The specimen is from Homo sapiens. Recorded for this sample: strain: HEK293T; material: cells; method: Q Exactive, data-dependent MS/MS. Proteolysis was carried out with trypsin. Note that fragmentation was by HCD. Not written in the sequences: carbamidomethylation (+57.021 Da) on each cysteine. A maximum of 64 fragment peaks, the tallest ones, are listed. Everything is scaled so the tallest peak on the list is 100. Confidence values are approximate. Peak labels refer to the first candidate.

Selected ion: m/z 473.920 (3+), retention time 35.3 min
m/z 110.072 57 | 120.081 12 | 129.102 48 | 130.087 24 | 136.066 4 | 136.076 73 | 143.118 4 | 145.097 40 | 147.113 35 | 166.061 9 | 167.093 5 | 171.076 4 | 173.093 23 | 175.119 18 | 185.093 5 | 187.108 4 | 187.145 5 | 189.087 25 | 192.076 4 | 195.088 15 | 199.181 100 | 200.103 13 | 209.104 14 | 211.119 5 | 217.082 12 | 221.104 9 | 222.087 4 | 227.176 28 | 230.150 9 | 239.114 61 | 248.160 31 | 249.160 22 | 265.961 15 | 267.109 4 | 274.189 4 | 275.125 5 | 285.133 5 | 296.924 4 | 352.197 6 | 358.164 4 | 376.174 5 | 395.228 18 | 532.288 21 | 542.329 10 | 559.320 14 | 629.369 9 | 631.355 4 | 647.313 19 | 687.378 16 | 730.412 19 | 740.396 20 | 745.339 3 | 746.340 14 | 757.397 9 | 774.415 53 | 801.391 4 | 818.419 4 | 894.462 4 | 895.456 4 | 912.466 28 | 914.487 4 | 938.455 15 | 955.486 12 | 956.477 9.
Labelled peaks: H immonium (110.072); F immonium (120.081); a1 (129.102); y1-NH3 (130.087); y1 (147.113); y2-H2O (230.150); y2 (248.160); internal LTH (352.197); internal THH-H2O (358.164); internal THH (376.174); y3 (395.228); y4 (532.288); y5 (647.313); y6-H2O (757.397); y7-H2O (894.462); y7 (912.466)
Best hit: [Carbamyl]-LLTHHKDHFTK 99%
Elemental formula: C64H98N20O17 | Monoisotopic mass: 1418.7419 Da | Matched intensity: 30% | Bonds covered: 6 of 10 | From protein: T-complex protein 1 subunit beta (CCT2, P78371) | Species: Homo sapiens | Stretches of unproven order: L1-H4, H5-K6